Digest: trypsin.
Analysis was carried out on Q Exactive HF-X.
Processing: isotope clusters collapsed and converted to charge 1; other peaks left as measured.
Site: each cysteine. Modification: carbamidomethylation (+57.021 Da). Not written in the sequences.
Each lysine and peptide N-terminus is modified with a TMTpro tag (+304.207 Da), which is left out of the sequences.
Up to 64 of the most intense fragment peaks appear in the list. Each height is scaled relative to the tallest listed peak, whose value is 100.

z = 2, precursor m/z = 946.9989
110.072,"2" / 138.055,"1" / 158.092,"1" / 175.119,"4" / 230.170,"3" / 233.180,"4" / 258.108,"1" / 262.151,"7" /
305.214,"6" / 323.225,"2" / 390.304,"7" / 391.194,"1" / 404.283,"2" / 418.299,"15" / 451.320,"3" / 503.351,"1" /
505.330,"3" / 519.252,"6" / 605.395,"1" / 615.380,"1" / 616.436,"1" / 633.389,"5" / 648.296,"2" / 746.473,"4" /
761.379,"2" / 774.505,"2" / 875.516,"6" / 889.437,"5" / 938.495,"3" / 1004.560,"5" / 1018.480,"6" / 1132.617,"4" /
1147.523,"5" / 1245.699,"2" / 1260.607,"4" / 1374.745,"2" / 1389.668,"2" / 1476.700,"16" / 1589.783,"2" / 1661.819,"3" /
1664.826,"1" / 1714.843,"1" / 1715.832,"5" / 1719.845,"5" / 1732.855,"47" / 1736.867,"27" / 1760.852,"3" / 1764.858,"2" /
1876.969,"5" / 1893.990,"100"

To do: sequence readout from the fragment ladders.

Neutral precursor mass: 1891.983 Da, from m/z 946.9989 at charge 2+.

The y series is read from the C-terminus and starts from water plus a proton (19.018):
y1 175.119: +156.101 = R
y2 262.151: +87.032 = S
y3 391.194: +129.043 = E
y4 519.252: +128.058 = Q
y5 648.296: +129.044 = E
y6 761.379: +113.083 = L/I
y7 889.437: +128.058 = Q
y8 1018.480: +129.043 = E
y9 1147.523: +129.043 = E
y10 1260.607: +113.084 = L/I
Mass difference, last y ion to MH+: 632.38 = a stretch that the mass alone does not identify

From the N-terminus, the b series, with one proton (1.007) as its origin:
b1 418.299: +417.292 = L/I with the terminal +304.21
b2 505.330: +87.031 = S
b3 633.389: +128.059 = Q
b4 746.473: +113.084 = L/I
b5 875.516: +129.043 = E
b6 1004.560: +129.044 = E
b7 1132.617: +128.057 = Q
b8 1245.699: +113.082 = L/I
b9 1374.745: +129.046 = E

Peptide matched to the spectrum: ISQLEEQLEQESR, computed mass 1891.981 Da. Note that the steps do not separate L from I.

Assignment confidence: near certain, 99%
Ion assignments: y1-NH3 at 158.092, y1 at 175.119, y2 at 262.151, whole tag at 305.214, a1 at 390.304, y3 at 391.194, b1 at 418.299, b2 at 505.330, y4 at 519.252, a3 at 605.395, b3-H2O at 615.380, b3 at 633.389, y5 at 648.296, b4 at 746.473, y6 at 761.379, b5 at 875.516, y7 at 889.437, b6 at 1004.560, y8 at 1018.480, b7 at 1132.617, y9 at 1147.523, b8 at 1245.699, y10 at 1260.607, b9 at 1374.745